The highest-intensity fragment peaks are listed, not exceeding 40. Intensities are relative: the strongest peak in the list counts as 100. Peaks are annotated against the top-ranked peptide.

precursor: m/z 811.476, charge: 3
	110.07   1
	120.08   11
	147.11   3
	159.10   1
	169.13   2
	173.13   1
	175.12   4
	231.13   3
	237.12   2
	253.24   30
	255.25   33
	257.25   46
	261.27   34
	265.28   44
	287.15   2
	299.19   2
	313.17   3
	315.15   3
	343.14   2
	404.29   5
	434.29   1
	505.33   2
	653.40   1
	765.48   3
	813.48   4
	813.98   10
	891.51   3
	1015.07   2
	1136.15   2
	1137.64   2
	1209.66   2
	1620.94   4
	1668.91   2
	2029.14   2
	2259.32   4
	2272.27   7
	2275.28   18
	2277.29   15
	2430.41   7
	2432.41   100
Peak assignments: {"Imm-F": 120.08, "y1": 175.12, "b1": 404.29, "y4++": 434.29, "b2": 505.33, "b4": 765.48, "y15++": 1015.07, "y15": 2029.14, "prec": 2432.41}
Putative peptide: (tmtpro)-VTFIGNSTAIQELFK(tmtpro)R (fair, 70%)
Observed mass: 2431.406 Da

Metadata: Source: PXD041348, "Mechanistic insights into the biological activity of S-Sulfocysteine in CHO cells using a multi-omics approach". Sample: Cricetulus griseus. The sample: run type: fraction series; strain: CHO-K1 GS; material: cells; extract: tryptic peptides, high pH reversed-phase fraction; fraction: fraction 4. The sample was digested using trypsin. Instrument | timsTOF Pro.